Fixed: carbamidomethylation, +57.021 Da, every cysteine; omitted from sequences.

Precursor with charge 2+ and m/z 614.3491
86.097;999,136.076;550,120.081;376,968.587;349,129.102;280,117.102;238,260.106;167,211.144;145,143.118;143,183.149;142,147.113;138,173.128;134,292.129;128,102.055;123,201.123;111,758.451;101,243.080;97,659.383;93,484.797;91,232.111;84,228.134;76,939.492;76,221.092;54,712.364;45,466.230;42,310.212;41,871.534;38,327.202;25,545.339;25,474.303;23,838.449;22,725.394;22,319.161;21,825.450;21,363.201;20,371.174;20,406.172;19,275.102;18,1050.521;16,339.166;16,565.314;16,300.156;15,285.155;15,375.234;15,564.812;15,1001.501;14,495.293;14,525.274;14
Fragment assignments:
375.234  y3+ +LSR
474.303  y4+ +V
545.339  y5+ +A
659.383  y6+ +N
758.451  y7+ +V
871.534  y8+ +L
968.587  y9+ +P
484.797  y9++
564.812  y10++ +C
260.106  b2+ +VC
232.111  a2+
285.155  internal VNA
310.212  internal PLV
327.202  internal LVN
371.174  internal CPL
495.293  internal PLVNA
86.097  imm L/I
565.314  y10++ M+1
Peptide call: VCPLVNAVLSR 99%
Modified residues: only the fixed ones; Monoisotopic mass: 1226.6805 Da; Precursor error: +2.5 ppm; Explained intensity: 41%; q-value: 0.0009; Protein: BPI fold-containing family A member 1 (BPIFA1, Q8SPU5); Protein positions: 222-232; Taxon: Bos taurus; Precursor neutral mass: 1226.684 Da; Order not fixed by the main ion series: L9-R11

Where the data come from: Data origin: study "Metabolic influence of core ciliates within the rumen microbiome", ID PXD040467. The sample was sourced from Bos taurus. Conditions of this sample: material: rumen fluid; extract: SDS lysate, in-gel tryptic digest. The enzyme used for digestion was trypsin. Which instrument? Q Exactive HF.